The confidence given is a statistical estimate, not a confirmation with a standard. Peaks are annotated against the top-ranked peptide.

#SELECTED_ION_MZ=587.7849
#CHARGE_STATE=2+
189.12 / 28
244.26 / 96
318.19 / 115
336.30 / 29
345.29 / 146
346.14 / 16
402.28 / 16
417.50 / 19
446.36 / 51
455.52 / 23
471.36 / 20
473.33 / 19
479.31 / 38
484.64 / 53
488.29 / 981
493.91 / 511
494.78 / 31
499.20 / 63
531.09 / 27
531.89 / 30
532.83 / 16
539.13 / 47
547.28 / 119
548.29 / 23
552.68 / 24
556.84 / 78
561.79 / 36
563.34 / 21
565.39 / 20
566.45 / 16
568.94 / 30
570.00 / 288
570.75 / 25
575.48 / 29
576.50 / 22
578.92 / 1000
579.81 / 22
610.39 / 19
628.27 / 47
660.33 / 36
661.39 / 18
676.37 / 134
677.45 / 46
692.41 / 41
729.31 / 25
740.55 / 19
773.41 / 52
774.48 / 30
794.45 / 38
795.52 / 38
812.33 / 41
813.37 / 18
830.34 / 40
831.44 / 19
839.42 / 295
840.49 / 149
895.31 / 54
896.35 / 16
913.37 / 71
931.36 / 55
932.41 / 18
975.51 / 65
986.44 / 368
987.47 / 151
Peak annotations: y2 244.26, y3 345.29, y4 446.36, y5 547.28, y6 676.37, y7 839.42, y8 986.44, y8^2+ 493.91, b2 189.12, b3 336.30, b4 499.20, b5 628.27, b6 729.31, b7 830.34, b8 931.36, b3-H2O 318.19, b7-H2O 812.33, b8-H2O 913.37, p-H2O^2+ 578.92, y5 iso1 548.29, y6 iso1 677.45, b7 iso1 831.44, y7 iso1 840.49, b8 iso1 932.41, y8 iso1 987.47
Possible sequences:
1) STFYETTTPK (confidence 0.99)
Modifications: none; Elemental formula: C53H79N11O19; Explained intensity: 60%; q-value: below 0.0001

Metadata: The sample under study is from Magallana gigas. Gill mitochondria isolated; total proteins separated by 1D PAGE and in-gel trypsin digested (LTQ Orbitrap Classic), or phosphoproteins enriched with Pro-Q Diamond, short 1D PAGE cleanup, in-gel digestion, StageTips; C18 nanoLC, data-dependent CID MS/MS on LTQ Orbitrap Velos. The sample: material: gill mitochondria; extract: phosphoprotein-enriched mitochondrial proteins. The enzyme used for digestion was trypsin. Fragment m/z values are accurate only to about 0.5.